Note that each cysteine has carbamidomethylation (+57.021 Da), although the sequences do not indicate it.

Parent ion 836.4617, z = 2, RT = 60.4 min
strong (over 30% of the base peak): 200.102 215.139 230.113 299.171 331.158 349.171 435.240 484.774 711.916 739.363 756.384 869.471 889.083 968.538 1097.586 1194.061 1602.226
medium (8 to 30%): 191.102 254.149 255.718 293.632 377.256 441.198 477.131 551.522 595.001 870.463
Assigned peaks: 191.102 = y2, 200.102 = b2, 215.139 = IT internal, 230.113 = y3-H2O, 299.171 = b3, 331.158 = y4-H2O, 349.171 = y4, 739.363 = b7-NH3, 756.384 = b7, 869.471 = b8, 968.538 = b9, 1097.586 = b10
Assignment: QAVITNELVEIITGAT, secure, 99%
Modified residues: none
Theoretical neutral mass: 1670.9091 Da
Protein: ATP synthase subunit gamma (CTHT_0057740, G0SCM3)
Location: 278-293
Protein's organism: Chaetomium thermophilum
Neutral mass: 1670.909 Da
Termini: one end was not made by the enzyme
Order not fixed by the main ion series: Q1-A2, I4-E7, T13-G14, A15-T16

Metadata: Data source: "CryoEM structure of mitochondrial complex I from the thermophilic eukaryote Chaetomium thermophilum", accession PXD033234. Species: Thermochaetoides thermophila. Recorded for this sample: material: purified mitochondrial complex I. Proteins were digested with trypsin. Spectra from Orbitrap Fusion Lumos, fragmentation method HCD.